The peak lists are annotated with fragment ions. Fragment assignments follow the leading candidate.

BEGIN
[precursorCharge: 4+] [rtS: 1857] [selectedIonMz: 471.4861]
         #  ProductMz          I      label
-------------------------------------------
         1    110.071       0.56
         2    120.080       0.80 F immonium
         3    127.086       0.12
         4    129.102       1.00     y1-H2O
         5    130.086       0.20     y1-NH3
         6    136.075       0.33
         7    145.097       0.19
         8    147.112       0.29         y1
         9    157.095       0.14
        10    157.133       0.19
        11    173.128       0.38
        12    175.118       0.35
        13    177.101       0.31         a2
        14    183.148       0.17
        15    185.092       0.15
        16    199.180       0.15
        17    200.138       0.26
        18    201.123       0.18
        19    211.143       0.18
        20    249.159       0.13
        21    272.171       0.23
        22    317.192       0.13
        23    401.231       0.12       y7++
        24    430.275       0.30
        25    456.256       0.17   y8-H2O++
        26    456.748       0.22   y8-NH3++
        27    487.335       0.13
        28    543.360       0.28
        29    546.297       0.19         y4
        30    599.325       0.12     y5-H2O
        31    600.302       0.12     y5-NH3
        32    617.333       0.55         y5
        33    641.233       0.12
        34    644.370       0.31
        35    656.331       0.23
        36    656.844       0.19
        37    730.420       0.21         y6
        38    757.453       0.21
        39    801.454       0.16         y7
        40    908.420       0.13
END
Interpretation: GFKFDETEQALANERK, probability 0.90
Mods: none; Monoisotopic mass: 1881.9221 Da; Backbone bonds with an ion: 5 of 15; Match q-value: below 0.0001; Protein match: Probable ATP-dependent RNA helicase DDX46 (DDX46, Q7L014); Position in protein: 777-792; Neutral mass: 1881.915 Da

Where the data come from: Species sampled: Homo sapiens. Conditions of this sample: strain: A549; material: cell lysate immunoprecipitate; genotype: FGFR3 overexpression; extract: anti-FLAG immunoprecipitation. Peptides were generated by digestion with trypsin. Data were collected with HCD fragmentation on Orbitrap Exploris 480.